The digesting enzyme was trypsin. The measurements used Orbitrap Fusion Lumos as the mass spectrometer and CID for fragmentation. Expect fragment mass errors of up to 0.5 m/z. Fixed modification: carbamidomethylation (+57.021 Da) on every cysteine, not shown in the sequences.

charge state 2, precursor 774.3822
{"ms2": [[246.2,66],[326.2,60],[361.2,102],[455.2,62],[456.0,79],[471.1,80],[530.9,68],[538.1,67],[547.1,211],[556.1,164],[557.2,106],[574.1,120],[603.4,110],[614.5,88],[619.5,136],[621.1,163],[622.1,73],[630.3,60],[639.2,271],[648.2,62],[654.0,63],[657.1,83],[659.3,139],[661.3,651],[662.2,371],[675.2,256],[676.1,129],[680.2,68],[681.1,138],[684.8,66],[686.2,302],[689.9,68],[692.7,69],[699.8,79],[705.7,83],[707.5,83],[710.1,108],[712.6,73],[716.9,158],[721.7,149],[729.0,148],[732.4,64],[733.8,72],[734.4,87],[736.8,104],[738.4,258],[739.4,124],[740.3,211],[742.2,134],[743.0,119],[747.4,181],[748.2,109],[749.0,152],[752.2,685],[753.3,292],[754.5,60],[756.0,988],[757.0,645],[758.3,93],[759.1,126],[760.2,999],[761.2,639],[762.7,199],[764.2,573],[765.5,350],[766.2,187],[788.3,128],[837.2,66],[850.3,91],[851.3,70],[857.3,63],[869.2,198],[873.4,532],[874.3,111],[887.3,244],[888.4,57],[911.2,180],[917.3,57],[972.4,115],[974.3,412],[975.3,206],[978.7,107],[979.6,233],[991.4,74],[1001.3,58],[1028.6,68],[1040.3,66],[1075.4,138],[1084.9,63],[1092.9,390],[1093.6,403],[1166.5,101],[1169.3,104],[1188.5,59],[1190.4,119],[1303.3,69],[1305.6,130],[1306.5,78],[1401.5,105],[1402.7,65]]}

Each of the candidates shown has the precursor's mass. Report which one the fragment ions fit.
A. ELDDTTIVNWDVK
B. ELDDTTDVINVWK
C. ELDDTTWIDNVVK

Answer: A

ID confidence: 0.99
Labelled peaks: 246.2 y2, 361.2 y3, 455.2 b4-H2O, 547.1 y4, 556.1 b5-H2O, 574.1 b5, 657.1 b6-H2O, 661.3 y5, 662.2 y5 13C, 675.2 b6, 676.1 b6 13C, 760.2 y6, 761.2 y6 13C, 765.5 precursor-H2O++, 788.3 b7, 873.4 y7, 874.3 y7 13C, 887.3 b8, 888.4 b8 13C, 974.3 y8, 975.3 y8 13C, 1001.3 b9, 1075.4 y9, 1190.4 y10, 1305.6 y11, 1306.5 y11 13C, 1401.5 b12